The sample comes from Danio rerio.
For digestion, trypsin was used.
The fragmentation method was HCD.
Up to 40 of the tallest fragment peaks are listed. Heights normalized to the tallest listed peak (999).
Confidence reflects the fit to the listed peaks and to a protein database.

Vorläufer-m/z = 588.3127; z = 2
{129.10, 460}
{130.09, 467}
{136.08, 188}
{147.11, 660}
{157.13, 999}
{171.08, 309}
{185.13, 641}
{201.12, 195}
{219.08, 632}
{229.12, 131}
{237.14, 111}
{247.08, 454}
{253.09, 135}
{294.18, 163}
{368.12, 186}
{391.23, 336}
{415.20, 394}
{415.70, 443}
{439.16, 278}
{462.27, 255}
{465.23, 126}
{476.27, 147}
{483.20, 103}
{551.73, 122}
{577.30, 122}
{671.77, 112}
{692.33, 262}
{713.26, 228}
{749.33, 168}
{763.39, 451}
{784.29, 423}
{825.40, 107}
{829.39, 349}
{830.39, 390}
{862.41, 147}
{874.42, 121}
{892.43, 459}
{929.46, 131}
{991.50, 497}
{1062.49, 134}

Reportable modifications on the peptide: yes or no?
No, none.

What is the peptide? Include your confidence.
AIVESAESLEK
Probability: 99%

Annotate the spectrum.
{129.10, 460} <y1-H2O>
{130.09, 467} <y1-NH3>
{136.08, 188} <?>
{147.11, 660} <y1>
{157.13, 999} <a2>
{171.08, 309} <?>
{185.13, 641} <b2>
{201.12, 195} <?>
{219.08, 632} <?>
{229.12, 131} <?>
{237.14, 111} <?>
{247.08, 454} <?>
{253.09, 135} <?>
{294.18, 163} <?>
{368.12, 186} <?>
{391.23, 336} <?>
{415.20, 394} <?>
{415.70, 443} <?>
{439.16, 278} <?>
{462.27, 255} <?>
{465.23, 126} <?>
{476.27, 147} <y4>
{483.20, 103} <?>
{551.73, 122} <?>
{577.30, 122} <?>
{671.77, 112} <?>
{692.33, 262} <?>
{713.26, 228} <?>
{749.33, 168} <?>
{763.39, 451} <y7>
{784.29, 423} <?>
{825.40, 107} <?>
{829.39, 349} <?>
{830.39, 390} <?>
{862.41, 147} <?>
{874.42, 121} <y8-H2O>
{892.43, 459} <y8>
{929.46, 131} <?>
{991.50, 497} <y9>
{1062.49, 134} <?>
Probable second peptide in the scan: DMVHDDAPFK, charge 2, m/z 587.76; its peaks: b2 247.08, y2 294.18, y3 391.23, y4 462.27, b4 483.20, y5 577.30, y6 692.33, b6 713.26, b7 784.29, y7 829.39